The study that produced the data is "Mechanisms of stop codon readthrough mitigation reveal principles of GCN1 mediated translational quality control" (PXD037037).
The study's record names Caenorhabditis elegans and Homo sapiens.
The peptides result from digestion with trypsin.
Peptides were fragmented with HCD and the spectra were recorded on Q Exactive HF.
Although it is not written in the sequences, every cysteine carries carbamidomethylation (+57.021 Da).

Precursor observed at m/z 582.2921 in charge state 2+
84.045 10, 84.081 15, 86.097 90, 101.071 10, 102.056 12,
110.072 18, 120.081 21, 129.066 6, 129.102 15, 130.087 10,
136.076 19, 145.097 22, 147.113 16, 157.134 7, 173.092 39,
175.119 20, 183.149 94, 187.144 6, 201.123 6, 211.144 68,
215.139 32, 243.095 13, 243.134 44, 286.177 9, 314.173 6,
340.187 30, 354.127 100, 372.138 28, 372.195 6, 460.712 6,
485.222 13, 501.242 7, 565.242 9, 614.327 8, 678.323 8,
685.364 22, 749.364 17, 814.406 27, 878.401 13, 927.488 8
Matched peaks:
  175.119 y1
  565.242 y4
  678.323 y5
  749.364 y6
  878.401 y7
  173.092 b2
  286.177 b3
  501.242 y4-CH4SO
  614.327 y5-CH4SO
  685.364 y6-CH4SO
  814.406 y7-CH4SO
  927.488 y8-CH4SO
  145.097 a2
  314.173 AIE internal
  84.045 imm. E-H2O
  86.097 imm. L/I
  102.056 imm. E
Peptide matches:
1) TAIEALENM[Oxidation]R (secure, 99%)
Elemental formula: C47H82N14O18S; Monoisotopic mass: 1162.5652 Da; Precursor mass error: +3.8 ppm; Cleavages seen: 6 of 9; From protein: p-GlycoProtein related (pgp-7, Q22655)